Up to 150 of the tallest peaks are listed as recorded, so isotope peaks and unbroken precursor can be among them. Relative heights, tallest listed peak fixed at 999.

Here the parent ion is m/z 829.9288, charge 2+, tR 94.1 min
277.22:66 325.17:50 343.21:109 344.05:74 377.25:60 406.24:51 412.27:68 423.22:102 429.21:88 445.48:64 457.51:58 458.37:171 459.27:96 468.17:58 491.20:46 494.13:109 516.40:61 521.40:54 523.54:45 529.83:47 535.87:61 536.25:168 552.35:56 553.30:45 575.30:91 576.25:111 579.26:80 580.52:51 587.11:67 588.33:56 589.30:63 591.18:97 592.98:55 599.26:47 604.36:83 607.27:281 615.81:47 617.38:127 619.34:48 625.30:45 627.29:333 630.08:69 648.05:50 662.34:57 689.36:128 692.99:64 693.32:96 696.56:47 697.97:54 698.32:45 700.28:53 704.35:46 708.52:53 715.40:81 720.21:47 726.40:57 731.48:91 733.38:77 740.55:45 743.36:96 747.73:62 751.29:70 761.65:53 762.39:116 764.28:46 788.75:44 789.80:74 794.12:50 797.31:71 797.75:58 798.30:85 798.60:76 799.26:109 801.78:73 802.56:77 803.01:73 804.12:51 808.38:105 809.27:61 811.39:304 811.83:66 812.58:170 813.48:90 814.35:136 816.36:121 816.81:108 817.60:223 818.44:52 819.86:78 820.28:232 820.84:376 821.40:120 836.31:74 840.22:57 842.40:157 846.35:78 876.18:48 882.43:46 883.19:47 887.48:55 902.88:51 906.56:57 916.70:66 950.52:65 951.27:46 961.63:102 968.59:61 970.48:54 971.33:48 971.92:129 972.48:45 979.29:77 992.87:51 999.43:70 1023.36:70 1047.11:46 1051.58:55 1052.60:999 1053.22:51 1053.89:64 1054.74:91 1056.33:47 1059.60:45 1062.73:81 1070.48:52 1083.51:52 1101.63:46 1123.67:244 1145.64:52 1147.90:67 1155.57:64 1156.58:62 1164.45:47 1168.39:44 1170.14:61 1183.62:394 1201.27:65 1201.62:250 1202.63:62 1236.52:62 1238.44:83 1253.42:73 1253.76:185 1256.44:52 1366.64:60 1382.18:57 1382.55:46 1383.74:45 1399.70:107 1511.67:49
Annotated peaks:
y5: 617.38
y7: 842.40
y9: 1052.60
y10: 1123.67
y12: 1399.70
b3: 423.22
b4: 536.25
b5: 607.27
b6: 704.35
b7: 817.60
b10: 1155.57
b5-H2O: 589.30
a5: 579.26
precursor-H2O++: 820.84
b7 isotope: 818.44
Likeliest peptide: C(cam)VYIAPLPQLAEER - high, 99%
Modifications: carbamidomethylation on C1; Chemical formula: C74H119N19O22S; Theoretical neutral mass: 1657.8498 Da; Error: -4.1 ppm; Backbone bonds with an ion: 8 of 13; Residues whose order the peaks leave open: C1-V2, P8-Q9, A11-R14

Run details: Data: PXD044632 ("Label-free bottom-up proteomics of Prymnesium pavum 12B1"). Origin (species): Prymnesium parvum. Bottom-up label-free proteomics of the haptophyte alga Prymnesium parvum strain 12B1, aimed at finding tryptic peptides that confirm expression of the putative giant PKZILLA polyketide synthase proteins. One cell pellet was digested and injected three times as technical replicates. Experimental condition: strain: 12B1; material: lyophilized cell pellet; extract: tryptic peptides (urea/SDS lysate). The sample was digested using trypsin. Data were collected with CID fragmentation on Orbitrap Fusion. Fragments were measured at unit resolution, so match them within 0.5 m/z.